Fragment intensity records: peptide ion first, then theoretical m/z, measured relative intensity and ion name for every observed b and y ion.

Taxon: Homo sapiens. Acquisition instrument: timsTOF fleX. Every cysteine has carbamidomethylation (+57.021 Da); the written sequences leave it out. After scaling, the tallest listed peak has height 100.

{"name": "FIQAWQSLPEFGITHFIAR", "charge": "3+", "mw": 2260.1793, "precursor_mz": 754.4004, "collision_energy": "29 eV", "productMz": [261.16,389.22,460.26,506.31,643.37,644.35,646.33,700.89,744.40,744.42,774.39,808.43,861.43,901.47,914.52,936.99,1001.02,1057.56,1061.59,1287.68], "ab": [73.9,65.8,76.6,82.0,55.9,87.4,51.4,68.5,62.2,85.6,51.4,100.0,51.4,78.4,43.2,95.5,62.2,28.8,55.9,30.6], "label": ["b2","b3","b4","y4","y5","y11++","b5","y12++","y13++","y6","b6","y14++","b7","y15++","y8","y16++","y17++","y18++","y9","y11"]}

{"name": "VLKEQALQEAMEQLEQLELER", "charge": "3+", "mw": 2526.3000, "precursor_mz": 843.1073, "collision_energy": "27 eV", "productMz": [455.77,546.29,579.31,782.48,806.42,873.42,916.47,991.52,1056.04], "ab": [11.2,41.3,53.8,40.0,82.5,100.0,28.8,87.5,60.0], "label": ["b8++","y4","y9++","b7","b14++","y14++","y7","b17++","b18++"]}

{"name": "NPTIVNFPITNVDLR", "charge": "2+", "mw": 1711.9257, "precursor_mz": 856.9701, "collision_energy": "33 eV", "productMz": [313.15,525.30,639.35,786.41,927.53,1287.71], "ab": [100.0,10.5,90.5,83.2,36.8,77.9], "label": ["b3","b5","b6","b7","y8","y11"]}

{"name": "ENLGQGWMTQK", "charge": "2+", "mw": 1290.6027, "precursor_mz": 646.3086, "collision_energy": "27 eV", "productMz": [244.09,357.18,376.22,414.20,507.26,542.26,599.28,693.34,750.36,785.36,878.42,916.40,935.44,1017.45,1048.52], "ab": [32.9,32.9,19.0,12.9,25.8,30.6,24.8,18.1,100.0,8.7,23.5,22.6,40.6,3.5,16.8], "label": ["b2","b3","y3","b4","y4","b5","b6","y5","y6","b7","y7","b8","y8","b9","y9"]}

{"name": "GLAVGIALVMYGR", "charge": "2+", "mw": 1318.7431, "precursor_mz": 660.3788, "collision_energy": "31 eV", "productMz": [242.15,341.22,395.20,398.24,511.32,526.24,582.36,625.31,738.40,794.51,809.43,922.52,979.54,1078.61,1149.64], "ab": [50.7,36.8,50.0,45.8,59.7,7.6,43.8,61.1,100.0,25.7,54.2,44.4,63.2,27.1,13.2], "label": ["b3","b4","y3","b5","b6","y4","b7","y5","y6","b9","y7","y8","y9","y10","y11"]}

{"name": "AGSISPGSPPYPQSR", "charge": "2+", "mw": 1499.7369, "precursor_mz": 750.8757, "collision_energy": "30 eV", "productMz": [329.18,487.26,570.29,657.32,844.43,851.43,988.48,1014.49,1085.54,1172.57], "ab": [100.0,61.9,20.0,58.1,24.8,20.0,37.1,31.4,20.9,42.8], "label": ["b4","y4","b7","b8","y7","b10","y9","b11","y10","y11"]}

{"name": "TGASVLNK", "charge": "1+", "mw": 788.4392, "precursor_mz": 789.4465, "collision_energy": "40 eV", "productMz": [317.15,374.24,529.30,560.34,631.38,643.34], "ab": [47.2,56.5,100.0,71.3,59.3,35.2], "label": ["b4","y3","b6","y5","y6","b7"]}

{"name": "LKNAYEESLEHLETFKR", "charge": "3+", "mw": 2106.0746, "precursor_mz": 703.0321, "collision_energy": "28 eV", "productMz": [242.19,356.23,427.27,450.28,530.28,551.33,590.33,630.34,657.82,680.37,694.86,714.36,719.37,759.38,778.88,793.46,840.92,848.41,876.43,930.52,933.46,966.99,997.50,1059.56,1259.67], "ab": [12.3,18.6,20.8,21.0,22.7,6.3,24.0,19.1,15.3,17.2,16.9,29.5,13.1,16.9,22.7,6.3,30.9,13.4,12.3,15.0,100.0,7.4,16.7,26.0,17.8], "label": ["b2","b3","b4","y3","y8++","y4","b5","y10++","b11++","y5","y11++","b12++","b6","y12++","b13++","y6","y13++","b7","y14++","y7","y15++","b16++","y16++","y8","y10"]}